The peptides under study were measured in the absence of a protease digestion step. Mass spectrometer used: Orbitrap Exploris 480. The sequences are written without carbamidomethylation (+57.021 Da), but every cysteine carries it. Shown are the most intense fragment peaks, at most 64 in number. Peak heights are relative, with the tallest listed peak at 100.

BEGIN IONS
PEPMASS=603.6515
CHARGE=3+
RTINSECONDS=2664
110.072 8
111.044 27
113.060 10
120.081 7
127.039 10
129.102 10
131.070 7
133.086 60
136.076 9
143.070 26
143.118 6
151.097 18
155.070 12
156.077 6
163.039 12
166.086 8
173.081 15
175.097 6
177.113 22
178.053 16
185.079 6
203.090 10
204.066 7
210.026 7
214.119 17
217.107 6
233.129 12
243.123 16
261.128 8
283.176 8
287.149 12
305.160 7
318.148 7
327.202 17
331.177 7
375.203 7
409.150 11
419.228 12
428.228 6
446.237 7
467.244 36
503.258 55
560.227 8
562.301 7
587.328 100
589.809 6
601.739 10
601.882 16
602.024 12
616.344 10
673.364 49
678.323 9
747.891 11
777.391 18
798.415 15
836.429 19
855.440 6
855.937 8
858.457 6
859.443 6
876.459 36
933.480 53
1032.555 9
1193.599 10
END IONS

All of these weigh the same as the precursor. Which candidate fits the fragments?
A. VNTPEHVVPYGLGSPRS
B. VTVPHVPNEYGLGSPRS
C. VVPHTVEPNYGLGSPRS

A, namely VNTPEHVVPYGLGSPRS. Matched b and y ions: 16 for A, 7 for B and 7 for C.

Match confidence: near certain, 99%
Fragment ions:
y4: 446.237
y5: 503.258
y6: 616.344
y7: 673.364
y8: 836.429
y9: 933.480
y9 2+: 467.244
y10: 1032.555
y14 2+: 747.891
y15 2+: 798.415
y16 2+: 855.440
b2: 214.119
b6: 678.323
b7: 777.391
b8: 876.459
b11: 1193.599
y4-H2O: 428.228
b8-H2O: 858.457
PYG internal: 318.148
PEHVV internal: 562.301
imm. H: 110.072
imm. Y: 136.076
y16 2+ M+1: 855.937